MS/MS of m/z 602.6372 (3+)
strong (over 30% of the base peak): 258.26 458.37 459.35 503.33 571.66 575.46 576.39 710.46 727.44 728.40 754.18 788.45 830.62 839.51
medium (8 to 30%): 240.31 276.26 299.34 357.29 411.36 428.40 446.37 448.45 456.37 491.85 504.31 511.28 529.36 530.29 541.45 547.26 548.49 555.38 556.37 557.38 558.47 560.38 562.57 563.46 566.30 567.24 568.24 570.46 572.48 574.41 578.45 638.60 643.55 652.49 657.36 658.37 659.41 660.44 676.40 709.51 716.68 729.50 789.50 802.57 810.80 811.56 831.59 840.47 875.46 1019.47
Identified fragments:
y2 276.26
y4 446.37
y5 503.33
y5 M+1 504.31
b4 530.29
b11^2+ 652.49
b5 658.37
b13^2+ 709.51
y7 788.45
y7 M+1 789.50
b15^2+ 830.62
y15^2+ 839.51
y8 875.46
y10 1019.47
Putative peptide: KNTE(+57.02)KEGSSWVGGIEK
Assignment confidence: 25%
Other possibilities: (+57.02)-KNTEKEGSSWVGGIEK (prob. 20%); K(+57.02)NTEKEGSSWVGGIEK (prob. 20%)

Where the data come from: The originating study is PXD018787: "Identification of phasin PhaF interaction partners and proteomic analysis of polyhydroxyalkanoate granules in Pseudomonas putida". Derived from Pseudomonas putida KT2440. Sample details: strain: KT2440; material: soluble cell lysate, Ni-Sepharose eluate; treatment: His6-PhaF bait pull-down; medium: M63 nitrogen-limited minimal medium with 15 mM sodium octanoate; time: 24 hours; extract: Ni-Sepharose affinity elution. Digested with trypsin. Instrument and fragmentation method: LTQ Orbitrap Velos, CID. Fragment masses are of low resolution, good to about 0.5 m/z.